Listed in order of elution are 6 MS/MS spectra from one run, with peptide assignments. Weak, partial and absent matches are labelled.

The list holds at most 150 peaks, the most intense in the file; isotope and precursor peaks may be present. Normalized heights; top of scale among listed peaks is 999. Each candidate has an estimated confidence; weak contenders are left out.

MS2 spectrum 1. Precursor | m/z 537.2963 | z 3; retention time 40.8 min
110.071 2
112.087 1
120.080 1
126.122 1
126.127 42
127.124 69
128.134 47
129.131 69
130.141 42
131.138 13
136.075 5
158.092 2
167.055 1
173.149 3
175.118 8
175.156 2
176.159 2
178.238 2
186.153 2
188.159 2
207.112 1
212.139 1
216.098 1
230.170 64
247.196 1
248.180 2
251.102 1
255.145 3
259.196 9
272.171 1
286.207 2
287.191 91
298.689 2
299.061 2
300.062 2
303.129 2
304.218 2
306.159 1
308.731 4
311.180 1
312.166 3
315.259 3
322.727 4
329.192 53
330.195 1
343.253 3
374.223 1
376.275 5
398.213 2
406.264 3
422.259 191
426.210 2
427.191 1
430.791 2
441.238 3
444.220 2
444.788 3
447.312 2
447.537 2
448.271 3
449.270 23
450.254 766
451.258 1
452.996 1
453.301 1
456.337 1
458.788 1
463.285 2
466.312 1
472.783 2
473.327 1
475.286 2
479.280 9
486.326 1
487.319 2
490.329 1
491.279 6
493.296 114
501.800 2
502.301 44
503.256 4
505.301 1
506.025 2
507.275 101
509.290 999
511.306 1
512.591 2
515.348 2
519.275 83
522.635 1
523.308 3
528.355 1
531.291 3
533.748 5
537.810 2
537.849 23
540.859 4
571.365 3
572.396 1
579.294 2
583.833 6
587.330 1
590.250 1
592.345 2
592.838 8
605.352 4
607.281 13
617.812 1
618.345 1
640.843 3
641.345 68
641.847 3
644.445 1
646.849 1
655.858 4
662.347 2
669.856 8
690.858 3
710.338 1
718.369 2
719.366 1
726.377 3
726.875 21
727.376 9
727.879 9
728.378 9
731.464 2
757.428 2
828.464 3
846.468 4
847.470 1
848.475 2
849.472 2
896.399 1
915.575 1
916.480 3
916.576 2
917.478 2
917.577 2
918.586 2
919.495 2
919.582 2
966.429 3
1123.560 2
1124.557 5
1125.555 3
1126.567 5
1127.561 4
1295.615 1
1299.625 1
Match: [TMT6plex]-GK[TMT6plex]PFDYN[Deamidated]GPR, 0.55
Annotated peaks: [(175.118, "y1"), (272.171, "y2"), (329.192, "y3"), (444.220, "y4"), (607.281, "y5"), (966.429, "y8"), (662.347, "y9^2"), (287.191, "b1"), (644.445, "b2"), (322.727, "b2^2"), (444.788, "b4^2"), (502.301, "b5^2"), (583.833, "b6^2"), (641.345, "b7^2"), (669.856, "b8^2"), (158.092, "y1-NH3"), (255.145, "y2-NH3"), (311.180, "y3-H2O"), (312.166, "y3-NH3"), (426.210, "y4-H2O"), (427.191, "y4-NH3"), (590.250, "y5-NH3"), (493.296, "b5-H2O^2"), (259.196, "a1"), (531.291, "parent-H2O^3"), (112.087, "imm R-NH3"), (120.080, "imm F"), (136.075, "imm Y"), (230.170, "cleaved tag"), (126.122, "reporter"), (126.127, "reporter"), (127.124, "reporter"), (128.134, "reporter"), (129.131, "reporter"), (130.141, "reporter"), (131.138, "reporter"), (330.195, "y3 iso1"), (641.847, "b7^2 iso1")]

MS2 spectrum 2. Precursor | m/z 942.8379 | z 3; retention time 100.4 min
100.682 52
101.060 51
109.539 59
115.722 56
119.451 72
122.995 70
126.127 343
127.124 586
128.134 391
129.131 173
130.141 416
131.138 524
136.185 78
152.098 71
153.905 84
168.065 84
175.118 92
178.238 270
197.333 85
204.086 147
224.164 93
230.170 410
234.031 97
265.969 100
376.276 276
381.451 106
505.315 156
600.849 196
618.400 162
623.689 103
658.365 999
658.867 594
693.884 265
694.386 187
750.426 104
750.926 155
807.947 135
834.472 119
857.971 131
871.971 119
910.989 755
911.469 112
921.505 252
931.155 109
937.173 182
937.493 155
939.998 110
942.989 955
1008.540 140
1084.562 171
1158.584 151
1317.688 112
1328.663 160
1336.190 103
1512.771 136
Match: [TMT6plex]-QIK[TMT6plex]ENEN[Deamidated]AINEYSSELEK[TMT6plex], 0.90 or [TMT6plex]-QIK[TMT6plex]EN[Deamidated]ENAINEYSSELEK[TMT6plex], 0.05
Formula: C114[13C]12H203N26[15N]3O43
Matched intensity: 57%
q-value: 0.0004
Stretches of unproven order: Q1-E6, N10-E11, S14-E15
Annotated peaks, assuming the first: [(376.276, "y1"), (505.315, "y2"), (618.400, "y3"), (834.472, "y5"), (921.505, "y6"), (1084.562, "y7"), (600.849, "b6^2"), (658.365, "b7^2"), (693.884, "b8^2"), (750.426, "b9^2"), (871.971, "b11^2"), (937.173, "parent-NH3^3"), (230.170, "cleaved tag"), (126.127, "reporter"), (127.124, "reporter"), (128.134, "reporter"), (129.131, "reporter"), (130.141, "reporter"), (131.138, "reporter"), (658.867, "b7^2 iso1"), (694.386, "b8^2 iso1"), (750.926, "b9^2 iso1")]

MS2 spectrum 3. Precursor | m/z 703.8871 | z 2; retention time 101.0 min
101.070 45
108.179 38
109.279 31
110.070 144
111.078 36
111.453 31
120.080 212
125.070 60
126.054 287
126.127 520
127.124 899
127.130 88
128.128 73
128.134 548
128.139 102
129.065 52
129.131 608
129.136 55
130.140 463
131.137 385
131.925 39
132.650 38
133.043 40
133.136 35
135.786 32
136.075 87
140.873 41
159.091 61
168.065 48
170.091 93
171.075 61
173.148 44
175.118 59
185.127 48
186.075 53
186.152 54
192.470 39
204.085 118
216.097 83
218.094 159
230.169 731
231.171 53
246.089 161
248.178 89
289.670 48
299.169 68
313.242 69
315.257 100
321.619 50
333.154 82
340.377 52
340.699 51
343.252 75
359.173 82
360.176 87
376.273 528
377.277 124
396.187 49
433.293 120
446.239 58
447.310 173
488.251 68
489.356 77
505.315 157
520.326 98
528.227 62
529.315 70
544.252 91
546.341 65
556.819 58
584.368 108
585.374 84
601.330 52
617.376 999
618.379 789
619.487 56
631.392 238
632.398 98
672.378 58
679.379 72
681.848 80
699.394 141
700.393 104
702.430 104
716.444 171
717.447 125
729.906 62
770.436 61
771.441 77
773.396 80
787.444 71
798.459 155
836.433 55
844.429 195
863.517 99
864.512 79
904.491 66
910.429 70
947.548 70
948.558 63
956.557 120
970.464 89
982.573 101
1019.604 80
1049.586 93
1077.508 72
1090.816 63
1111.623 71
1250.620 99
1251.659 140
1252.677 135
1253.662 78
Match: NMINAFVPSGK[TMT6plex], 0.99
Formula: C60[13C]4H104N15[15N]O17S
Matched intensity: 56%
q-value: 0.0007
Stretches of unproven order: N1-M2, N4-A5
Annotated peaks: [(376.273, "y1"), (433.293, "y2"), (520.326, "y3"), (617.376, "y4"), (716.444, "y5"), (863.517, "y6"), (246.089, "b2"), (359.173, "b3"), (544.252, "b5"), (218.094, "a2"), (299.169, "internal-INA"), (333.154, "internal-NAF"), (446.239, "internal-INAF"), (120.080, "imm F"), (230.169, "cleaved tag"), (126.127, "reporter"), (127.124, "reporter"), (127.130, "reporter"), (128.128, "reporter"), (128.134, "reporter"), (128.139, "reporter"), (129.131, "reporter"), (129.136, "reporter"), (130.140, "reporter"), (131.137, "reporter"), (231.171, "cleaved tag iso1"), (377.277, "y1 iso1"), (618.379, "y4 iso1"), (717.447, "y5 iso1")]

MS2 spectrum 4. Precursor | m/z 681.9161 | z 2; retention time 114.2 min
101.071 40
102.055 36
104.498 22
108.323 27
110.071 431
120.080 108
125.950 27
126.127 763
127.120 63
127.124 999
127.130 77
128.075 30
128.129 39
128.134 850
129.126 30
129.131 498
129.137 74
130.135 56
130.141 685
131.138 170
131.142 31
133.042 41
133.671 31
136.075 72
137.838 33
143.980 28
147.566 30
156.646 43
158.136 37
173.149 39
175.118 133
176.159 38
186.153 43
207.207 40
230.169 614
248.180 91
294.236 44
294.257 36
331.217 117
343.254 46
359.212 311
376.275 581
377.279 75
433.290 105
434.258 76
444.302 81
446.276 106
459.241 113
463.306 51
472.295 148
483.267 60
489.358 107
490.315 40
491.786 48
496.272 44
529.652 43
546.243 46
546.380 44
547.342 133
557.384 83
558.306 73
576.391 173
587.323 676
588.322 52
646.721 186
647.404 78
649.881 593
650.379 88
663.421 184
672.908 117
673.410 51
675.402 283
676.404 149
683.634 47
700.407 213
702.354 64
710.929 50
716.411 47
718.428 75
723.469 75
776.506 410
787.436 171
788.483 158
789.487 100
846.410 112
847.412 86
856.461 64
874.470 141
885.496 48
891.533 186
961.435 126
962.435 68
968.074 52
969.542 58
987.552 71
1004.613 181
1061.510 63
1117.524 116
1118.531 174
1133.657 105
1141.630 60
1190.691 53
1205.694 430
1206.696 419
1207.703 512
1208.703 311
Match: [TMT6plex]-ELDLSSIK[TMT6plex], 0.99
Formula: C55[13C]8H109N11[15N]2O19
Matched intensity: 56%
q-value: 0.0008
Stretches of unproven order: none
Annotated peaks: [(376.275, "y1"), (489.358, "y2"), (576.391, "y3"), (663.421, "y4"), (776.506, "y5"), (891.533, "y6"), (1004.613, "y7"), (359.212, "b1"), (472.295, "b2"), (587.323, "b3"), (700.407, "b4"), (787.436, "b5"), (874.470, "b6"), (987.552, "b7"), (856.461, "b6-H2O"), (969.542, "b7-H2O"), (331.217, "a1"), (444.302, "a2"), (672.908, "parent-H2O^2"), (102.055, "imm E"), (230.169, "cleaved tag"), (126.127, "reporter"), (127.120, "reporter"), (127.124, "reporter"), (127.130, "reporter"), (128.129, "reporter"), (128.134, "reporter"), (129.126, "reporter"), (129.131, "reporter"), (129.137, "reporter"), (130.135, "reporter"), (130.141, "reporter"), (131.138, "reporter"), (131.142, "reporter"), (377.279, "y1 iso1"), (588.322, "b3 iso1"), (673.410, "parent-H2O^2 iso1")]

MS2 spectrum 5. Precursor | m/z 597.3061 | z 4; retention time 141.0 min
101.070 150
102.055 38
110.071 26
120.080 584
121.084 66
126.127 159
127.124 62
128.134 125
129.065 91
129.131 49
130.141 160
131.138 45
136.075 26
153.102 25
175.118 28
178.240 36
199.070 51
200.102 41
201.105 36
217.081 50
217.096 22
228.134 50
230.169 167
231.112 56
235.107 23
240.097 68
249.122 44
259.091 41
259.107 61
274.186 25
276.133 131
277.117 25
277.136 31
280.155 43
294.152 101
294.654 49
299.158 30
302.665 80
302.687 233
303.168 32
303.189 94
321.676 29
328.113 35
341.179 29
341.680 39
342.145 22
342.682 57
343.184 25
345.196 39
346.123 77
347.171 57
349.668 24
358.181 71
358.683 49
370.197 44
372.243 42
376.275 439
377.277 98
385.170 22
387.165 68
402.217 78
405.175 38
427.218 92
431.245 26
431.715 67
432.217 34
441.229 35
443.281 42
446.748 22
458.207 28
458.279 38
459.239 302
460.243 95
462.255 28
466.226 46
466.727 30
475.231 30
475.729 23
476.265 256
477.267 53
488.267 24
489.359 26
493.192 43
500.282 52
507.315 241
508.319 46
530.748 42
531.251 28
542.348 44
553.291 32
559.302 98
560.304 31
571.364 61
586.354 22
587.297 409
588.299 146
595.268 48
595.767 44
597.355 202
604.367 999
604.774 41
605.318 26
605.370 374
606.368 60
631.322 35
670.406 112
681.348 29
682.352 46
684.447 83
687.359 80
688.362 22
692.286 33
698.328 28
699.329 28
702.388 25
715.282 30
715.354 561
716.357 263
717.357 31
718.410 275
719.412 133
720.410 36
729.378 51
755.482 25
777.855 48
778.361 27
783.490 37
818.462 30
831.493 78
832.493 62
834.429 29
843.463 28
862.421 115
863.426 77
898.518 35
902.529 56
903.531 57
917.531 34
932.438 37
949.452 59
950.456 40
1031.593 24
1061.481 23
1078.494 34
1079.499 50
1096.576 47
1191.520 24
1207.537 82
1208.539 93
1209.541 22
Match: [TMT6plex]-DGGQQFSEEFQALNPMK[TMT6plex] with an M+2 precursor, 0.99
Formula: C99[13C]8H164N24[15N]2O33S
Matched intensity: 71%
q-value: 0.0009
Stretches of unproven order: F10-Q11
Annotated peaks: [(376.275, "y1"), (507.315, "y2"), (604.367, "y3"), (302.687, "y3^2"), (718.410, "y4"), (831.493, "y5"), (902.529, "y6"), (345.196, "b1"), (402.217, "b2"), (459.239, "b3"), (587.297, "b4"), (715.354, "b5"), (862.421, "b6"), (949.452, "b7"), (1078.494, "b8"), (1207.537, "b9"), (586.354, "y3-H2O"), (441.229, "b3-H2O"), (698.328, "b5-NH3"), (431.245, "a3"), (559.302, "a4"), (687.359, "a5"), (834.429, "a6"), (199.070, "internal-SE-H2O"), (200.102, "internal-QA"), (217.081, "internal-SE"), (217.096, "internal-FS-H2O"), (228.134, "internal-LN"), (235.107, "internal-FS"), (249.122, "internal-EF-CO"), (259.091, "internal-EE"), (259.107, "internal-EF-H2O"), (276.133, "internal-QF"), (277.117, "internal-EF"), (328.113, "internal-SEE-H2O"), (346.123, "internal-SEE"), (347.171, "internal-FQA"), (387.165, "internal-EFQ-H2O"), (405.175, "internal-EFQ"), (493.192, "internal-FSEE"), (101.070, "imm Q"), (102.055, "imm E"), (120.080, "imm F"), (230.169, "cleaved tag"), (126.127, "reporter"), (127.124, "reporter"), (128.134, "reporter"), (129.131, "reporter"), (130.141, "reporter"), (131.138, "reporter"), (121.084, "imm F iso1"), (277.136, "internal-QF iso1"), (303.189, "y3^2 iso1"), (377.277, "y1 iso1"), (460.243, "b3 iso1"), (508.319, "y2 iso1"), (560.304, "a4 iso1"), (588.299, "b4 iso1"), (605.370, "y3 iso1"), (606.368, "y3 iso2"), (688.362, "a5 iso1"), (699.329, "b5-NH3 iso1"), (716.357, "b5 iso1"), (717.357, "b5 iso2"), (719.412, "y4 iso1"), (720.410, "y4 iso2"), (832.493, "y5 iso1"), (863.426, "b6 iso1"), (903.531, "y6 iso1"), (950.456, "b7 iso1"), (1079.499, "b8 iso1"), (1208.539, "b9 iso1"), (1209.541, "b9 iso2")]

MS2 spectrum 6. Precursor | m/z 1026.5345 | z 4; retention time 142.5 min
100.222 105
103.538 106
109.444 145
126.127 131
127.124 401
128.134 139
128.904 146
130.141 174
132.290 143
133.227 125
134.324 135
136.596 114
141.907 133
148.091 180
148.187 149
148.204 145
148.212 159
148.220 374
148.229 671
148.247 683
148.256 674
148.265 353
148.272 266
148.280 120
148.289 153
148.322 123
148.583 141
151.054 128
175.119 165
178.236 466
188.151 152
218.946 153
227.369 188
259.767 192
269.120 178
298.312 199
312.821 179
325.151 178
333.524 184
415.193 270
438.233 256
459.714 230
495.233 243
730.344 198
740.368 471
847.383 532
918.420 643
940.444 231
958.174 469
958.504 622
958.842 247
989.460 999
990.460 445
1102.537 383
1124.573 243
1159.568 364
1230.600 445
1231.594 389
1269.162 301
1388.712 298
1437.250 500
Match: [TMT6plex]-EEETEAAIGAPPAATEGPETK[TMT6plex]PVLMALAEGPGAEGPR with an M+1 precursor, 0.90
Formula: C172[13C]8H291N43[15N]2O61S
Matched intensity: 45%
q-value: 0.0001
Stretches of unproven order: E1-E5, P11-M25, A26-L27, A28-E29, G30-P36
Annotated peaks: [(175.119, "y1"), (740.368, "y8"), (940.444, "y10"), (1124.573, "y12"), (958.174, "y27^3"), (847.383, "b5"), (918.420, "b6"), (989.460, "b7"), (1102.537, "b8"), (1159.568, "b9"), (1230.600, "b10"), (438.233, "internal-PPAAT"), (126.127, "reporter"), (127.124, "reporter"), (128.134, "reporter"), (130.141, "reporter"), (958.504, "y27^3 iso1"), (958.842, "y27^3 iso2"), (990.460, "b7 iso1"), (1231.594, "b10 iso1")]

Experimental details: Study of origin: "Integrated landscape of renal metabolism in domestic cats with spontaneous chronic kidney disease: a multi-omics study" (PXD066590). Species sampled: Felis catus. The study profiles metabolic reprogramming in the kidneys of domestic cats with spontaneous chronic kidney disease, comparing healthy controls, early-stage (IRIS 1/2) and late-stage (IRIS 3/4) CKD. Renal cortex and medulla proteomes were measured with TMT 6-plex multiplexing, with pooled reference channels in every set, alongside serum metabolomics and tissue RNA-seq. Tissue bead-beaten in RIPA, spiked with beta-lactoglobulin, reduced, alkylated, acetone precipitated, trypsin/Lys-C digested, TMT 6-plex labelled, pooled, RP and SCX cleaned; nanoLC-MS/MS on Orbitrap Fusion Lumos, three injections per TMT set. Conditions of this sample: material: kidney cortex. enzyme=trypsin. The measurements were made on Orbitrap Fusion Lumos.